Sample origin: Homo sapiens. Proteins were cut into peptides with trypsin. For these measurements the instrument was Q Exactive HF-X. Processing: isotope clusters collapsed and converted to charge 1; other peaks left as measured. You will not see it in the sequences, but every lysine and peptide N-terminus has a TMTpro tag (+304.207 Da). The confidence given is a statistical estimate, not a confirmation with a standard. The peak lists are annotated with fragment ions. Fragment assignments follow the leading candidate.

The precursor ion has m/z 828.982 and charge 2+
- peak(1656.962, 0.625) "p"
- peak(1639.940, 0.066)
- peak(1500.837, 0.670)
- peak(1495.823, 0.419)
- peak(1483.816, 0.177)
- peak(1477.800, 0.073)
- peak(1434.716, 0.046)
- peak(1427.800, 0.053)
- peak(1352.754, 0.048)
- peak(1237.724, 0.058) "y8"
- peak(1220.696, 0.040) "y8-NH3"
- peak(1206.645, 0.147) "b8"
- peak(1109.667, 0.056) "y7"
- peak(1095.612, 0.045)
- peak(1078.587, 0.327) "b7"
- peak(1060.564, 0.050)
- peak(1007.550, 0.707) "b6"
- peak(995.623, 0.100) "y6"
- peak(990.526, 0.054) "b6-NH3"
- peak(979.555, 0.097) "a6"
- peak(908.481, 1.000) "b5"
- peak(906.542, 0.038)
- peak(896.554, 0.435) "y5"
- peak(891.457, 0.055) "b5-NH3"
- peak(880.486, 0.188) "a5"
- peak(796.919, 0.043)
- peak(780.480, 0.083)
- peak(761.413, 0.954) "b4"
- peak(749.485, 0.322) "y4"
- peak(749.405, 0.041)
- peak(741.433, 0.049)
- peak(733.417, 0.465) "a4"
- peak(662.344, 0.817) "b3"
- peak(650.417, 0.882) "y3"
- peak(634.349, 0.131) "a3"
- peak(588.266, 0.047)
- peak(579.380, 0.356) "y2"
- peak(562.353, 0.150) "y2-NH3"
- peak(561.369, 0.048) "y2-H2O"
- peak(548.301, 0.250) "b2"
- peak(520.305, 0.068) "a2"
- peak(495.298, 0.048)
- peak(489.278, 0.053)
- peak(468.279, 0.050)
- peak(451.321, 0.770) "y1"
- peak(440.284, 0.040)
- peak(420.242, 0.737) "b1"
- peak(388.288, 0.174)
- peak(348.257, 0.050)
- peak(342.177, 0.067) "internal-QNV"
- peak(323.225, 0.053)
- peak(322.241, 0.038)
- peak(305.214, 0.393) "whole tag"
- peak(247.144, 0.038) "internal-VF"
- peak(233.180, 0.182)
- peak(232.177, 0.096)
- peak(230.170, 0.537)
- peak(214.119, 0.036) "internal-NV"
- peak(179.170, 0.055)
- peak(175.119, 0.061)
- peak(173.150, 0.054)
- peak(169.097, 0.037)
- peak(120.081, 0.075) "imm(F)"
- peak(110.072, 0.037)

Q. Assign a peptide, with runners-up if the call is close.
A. DQNVFVAQK
Confidence: 99%

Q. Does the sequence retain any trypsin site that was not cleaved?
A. The peptide contains none.

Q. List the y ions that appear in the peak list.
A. y1, y2, y3, y4, y5, y6, y7 and y8.